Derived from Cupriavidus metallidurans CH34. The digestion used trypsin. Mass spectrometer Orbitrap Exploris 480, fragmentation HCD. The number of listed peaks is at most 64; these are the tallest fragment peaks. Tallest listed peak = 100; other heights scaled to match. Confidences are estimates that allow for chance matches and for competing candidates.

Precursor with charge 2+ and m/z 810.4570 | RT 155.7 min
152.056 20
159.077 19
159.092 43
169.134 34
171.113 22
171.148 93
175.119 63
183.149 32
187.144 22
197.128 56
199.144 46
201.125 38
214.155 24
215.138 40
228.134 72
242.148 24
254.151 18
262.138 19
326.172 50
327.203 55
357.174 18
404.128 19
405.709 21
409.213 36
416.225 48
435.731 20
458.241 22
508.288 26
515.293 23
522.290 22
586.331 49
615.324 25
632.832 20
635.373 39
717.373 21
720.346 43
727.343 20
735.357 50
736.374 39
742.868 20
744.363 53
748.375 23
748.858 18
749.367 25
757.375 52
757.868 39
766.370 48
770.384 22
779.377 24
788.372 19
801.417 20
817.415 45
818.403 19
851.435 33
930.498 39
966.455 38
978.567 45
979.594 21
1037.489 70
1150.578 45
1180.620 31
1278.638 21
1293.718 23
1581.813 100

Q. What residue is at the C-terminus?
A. Lysine (K).

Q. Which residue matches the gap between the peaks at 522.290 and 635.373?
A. They sit 113.083 apart, and that matches leucine or isoleucine (L/I) (residue mass 113.084).

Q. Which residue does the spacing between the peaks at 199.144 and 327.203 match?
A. Subtraction gives 128.059, which matches the residue mass of glutamine (Q) (128.059).

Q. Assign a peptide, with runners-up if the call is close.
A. VVQLDSPFVLLFDK
Estimated confidence: 0.99

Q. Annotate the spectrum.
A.
262.14,y2
409.21,y3
522.29,y4
635.37,y5
978.57,y8
1180.62,y10
1293.72,y11
199.14,b2
327.20,b3
171.15,a2

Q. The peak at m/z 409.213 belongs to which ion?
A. The signal at m/z 409.213 corresponds to y3, namely the last 3 residues (FDK), charge 1+.

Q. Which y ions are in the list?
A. y2, y3, y4, y5, y8, y10 and y11.

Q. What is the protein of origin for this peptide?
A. Chaperonin GroEL (groEL, Q1LQS4), residues 212 to 225.